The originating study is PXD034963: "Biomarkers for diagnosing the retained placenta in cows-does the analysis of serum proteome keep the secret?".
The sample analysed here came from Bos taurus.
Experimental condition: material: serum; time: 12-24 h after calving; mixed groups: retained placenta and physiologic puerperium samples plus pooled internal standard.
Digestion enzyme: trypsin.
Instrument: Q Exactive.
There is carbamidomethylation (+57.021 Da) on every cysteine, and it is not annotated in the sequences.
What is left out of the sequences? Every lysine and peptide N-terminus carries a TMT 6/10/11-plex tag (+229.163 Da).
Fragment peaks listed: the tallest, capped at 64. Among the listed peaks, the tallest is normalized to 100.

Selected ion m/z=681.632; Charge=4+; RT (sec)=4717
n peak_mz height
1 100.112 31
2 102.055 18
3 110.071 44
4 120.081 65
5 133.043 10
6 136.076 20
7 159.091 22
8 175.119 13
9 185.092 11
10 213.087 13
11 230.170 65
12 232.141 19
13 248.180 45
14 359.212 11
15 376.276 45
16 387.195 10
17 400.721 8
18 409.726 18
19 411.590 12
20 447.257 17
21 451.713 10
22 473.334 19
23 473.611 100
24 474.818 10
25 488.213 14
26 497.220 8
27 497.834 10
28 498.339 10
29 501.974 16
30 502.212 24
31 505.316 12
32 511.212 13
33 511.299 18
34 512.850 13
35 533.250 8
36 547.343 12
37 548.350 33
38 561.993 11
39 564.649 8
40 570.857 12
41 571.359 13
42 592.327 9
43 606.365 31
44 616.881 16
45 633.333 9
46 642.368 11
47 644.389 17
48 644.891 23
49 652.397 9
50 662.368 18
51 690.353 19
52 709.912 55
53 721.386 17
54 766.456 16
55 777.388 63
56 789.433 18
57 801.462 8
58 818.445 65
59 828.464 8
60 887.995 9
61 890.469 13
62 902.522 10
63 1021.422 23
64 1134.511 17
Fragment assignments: {"imm(E)": 102.06, "imm(H)": 110.07, "imm(F)": 120.08, "imm(C(cam))": 133.04, "int(PD-28)": 185.09, "int(PD)": 213.09, "cleaved tag": 230.17, "y1": 376.28, "y5-18^2": 400.72, "y5^2": 409.73, "b6^3": 411.59, "b8^3": 473.61, "b4^2": 474.82, "y2": 505.32, "int(FTFH)": 533.25, "b5^2": 548.35, "b10^3": 564.65, "y3": 606.37, "b6^2": 616.88, "b7^2": 652.40, "b8^2": 709.91, "y4": 721.39, "b9^2": 766.46, "y5": 818.45, "b11-18^2": 888.00}
Sequences that fit:
1) KLFTFHADICTLPDTEK	0.99
Elemental formula: C116[13C]12H202N25[15N]3O34S; Monoisotopic mass: 2722.4973 Da; Cleavages seen: 12 of 16; Species: Bos taurus; Observed mass: 2722.499 Da; Order taken from the database: K1-T4, T11-L12